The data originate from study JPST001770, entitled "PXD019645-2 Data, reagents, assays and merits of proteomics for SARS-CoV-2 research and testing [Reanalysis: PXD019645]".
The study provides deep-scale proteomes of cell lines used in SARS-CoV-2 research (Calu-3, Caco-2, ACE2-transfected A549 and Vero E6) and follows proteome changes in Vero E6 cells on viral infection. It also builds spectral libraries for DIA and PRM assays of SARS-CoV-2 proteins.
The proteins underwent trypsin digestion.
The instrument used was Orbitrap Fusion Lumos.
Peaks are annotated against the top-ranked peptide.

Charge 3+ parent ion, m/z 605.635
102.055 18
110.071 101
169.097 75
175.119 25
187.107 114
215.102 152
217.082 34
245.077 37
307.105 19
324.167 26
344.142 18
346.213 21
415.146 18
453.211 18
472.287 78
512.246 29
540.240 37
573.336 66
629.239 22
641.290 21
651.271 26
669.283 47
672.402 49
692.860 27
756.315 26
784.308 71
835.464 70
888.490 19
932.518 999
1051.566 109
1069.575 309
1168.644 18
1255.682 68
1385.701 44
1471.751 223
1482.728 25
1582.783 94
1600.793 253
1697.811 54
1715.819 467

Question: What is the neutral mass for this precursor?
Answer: With 1.00728 as the proton mass, (m/z − 1.00728) × 3 = 1813.883 Da.

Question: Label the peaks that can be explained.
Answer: y1 (175.12) | y4 (472.29) | y5 (573.34) | y6 (672.40) | y7 (835.46) | y8 (932.52) | y9 (1069.58) | y10 (1168.64) | y11 (1255.68) | y12(2+) (692.86) | y13 (1471.75) | y14 (1600.79) | y15 (1715.82) | b2 (215.10) | b3 (344.14) | y9-H2O (1051.57) | y14-H2O (1582.78) | y15-H2O (1697.81) | b6-H2O (629.24) | a2 (187.11) | internal-ES (217.08) | internal-DE (245.08) | internal-SVH (324.17) | internal-ESVH (453.21) | immonium E (102.06) | immonium H (110.07)

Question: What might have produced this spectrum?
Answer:
* VDESESVHPYVTPVTR 99%

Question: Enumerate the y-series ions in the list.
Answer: y1, y4, y5, y6, y7, y8, y9, y10, y11, y12, y13, y14 and y15.

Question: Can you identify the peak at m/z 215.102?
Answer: You are looking at b2 at m/z 215.102, which corresponds to the first 2 residues (VD), charge 1+.

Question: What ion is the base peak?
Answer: Peak at m/z 932.518, assigned y8: the last 8 residues (PYVTPVTR), charge 1+.